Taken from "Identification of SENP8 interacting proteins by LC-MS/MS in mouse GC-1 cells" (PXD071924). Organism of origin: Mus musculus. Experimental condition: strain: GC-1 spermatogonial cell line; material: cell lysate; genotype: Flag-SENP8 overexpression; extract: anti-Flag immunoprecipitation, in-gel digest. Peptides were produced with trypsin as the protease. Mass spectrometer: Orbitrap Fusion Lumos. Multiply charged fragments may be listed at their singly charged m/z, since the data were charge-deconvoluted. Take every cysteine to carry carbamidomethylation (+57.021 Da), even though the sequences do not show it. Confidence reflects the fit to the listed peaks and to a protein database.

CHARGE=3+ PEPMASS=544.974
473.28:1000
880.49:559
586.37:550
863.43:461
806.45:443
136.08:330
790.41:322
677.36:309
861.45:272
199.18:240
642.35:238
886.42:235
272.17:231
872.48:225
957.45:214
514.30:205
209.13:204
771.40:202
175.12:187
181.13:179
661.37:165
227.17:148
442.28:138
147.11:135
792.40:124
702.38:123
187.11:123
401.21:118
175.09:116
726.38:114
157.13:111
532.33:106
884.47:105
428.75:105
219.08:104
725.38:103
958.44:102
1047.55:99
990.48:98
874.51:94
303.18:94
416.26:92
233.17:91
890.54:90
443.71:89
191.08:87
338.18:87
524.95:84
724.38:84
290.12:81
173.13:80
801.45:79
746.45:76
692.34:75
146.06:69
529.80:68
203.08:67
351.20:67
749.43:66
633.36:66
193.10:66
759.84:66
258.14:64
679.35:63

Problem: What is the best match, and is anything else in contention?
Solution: {"EKIQLSQGYLGLQR": "99%"}

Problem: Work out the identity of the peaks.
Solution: 136.08 [Imm-Y] | 175.12 [y1] | 258.14 [b2] | 303.18 [y2] | 416.26 [y3] | 473.28 [y4] | 586.37 [y5] | 749.43 [y6] | 806.45 [y7] | 1047.55 [b9]

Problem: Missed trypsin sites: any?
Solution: n = 1; after K2.

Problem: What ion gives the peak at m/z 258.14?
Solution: The ion at m/z 258.14 is b2, corresponding to the first 2 residues (EK), charge 1+.